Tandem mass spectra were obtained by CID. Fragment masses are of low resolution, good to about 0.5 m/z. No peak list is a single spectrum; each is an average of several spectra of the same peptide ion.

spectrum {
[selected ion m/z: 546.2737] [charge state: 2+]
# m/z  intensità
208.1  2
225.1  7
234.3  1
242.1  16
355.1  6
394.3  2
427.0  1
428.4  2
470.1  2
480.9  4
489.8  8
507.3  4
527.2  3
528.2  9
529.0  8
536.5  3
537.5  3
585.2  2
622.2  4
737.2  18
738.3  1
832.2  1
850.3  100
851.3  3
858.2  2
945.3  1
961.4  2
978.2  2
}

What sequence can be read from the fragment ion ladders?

The precursor appears at m/z 546.2737 with charge 2+; its neutral mass is 1090.533 Da.

y ladder from the C-terminus, baseline water + proton = 19.018:
y(n) 394.3: +375.3 = a stretch of undetermined residues
y(n) 507.3: +113.0 = L/I
y(n) 622.2: +114.9 = D
y(n) 737.2: +115.0 = D
y(n) 850.3: +113.1 = L/I
y(n) 978.2: +127.9 = K/Q
Last y -> MH+ (whole peptide): 113.3 = L/I

b fragments, read from the N-terminus, starting with one proton (1.007):
b2 242.1: +241.1 = tentatively K/Q + L/I, order unknown
b3 355.1: +113.0 = L/I
b4 470.1: +115.0 = D
b5 585.2: +115.1 = D
b(n) 945.3: +360.1 = a stretch of undetermined residues
MH+ minus water minus the last b ion: 128.2 = K/Q

b 945.3 plus y 394.3 differs from the neutral mass plus two protons by 247.1 = a stretch of undetermined residues

That gives L(K/Q)LDDL[gap 247.1](K/Q); these steps do not settle the rest. Any L could be I.

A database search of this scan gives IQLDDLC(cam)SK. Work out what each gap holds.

Gap 247.1 -> C(cam)S (247.063)
Total: 1090.533 Da calculated, 1090.533 Da from the precursor.

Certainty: confident, 99%
Fragment matches:
| m/z | ion |
|---|---|
| 850.3 | y7 |
| 737.2 | y6 |
| 242.1 | b2 |
| 489.8 | y8++ |
| 225.1 | b2-NH3 |
| 355.1 | b3 |
| 622.2 | y5 |
| 507.3 | y4 |
| 851.3 | y7 13C |
| 394.3 | y3 |
| 585.2 | b5 |
| 961.4 | y8-NH3 |
| 978.2 | y8 |
| 470.1 | b4 |
| 738.3 | y6 13C |
| 945.3 | b8 |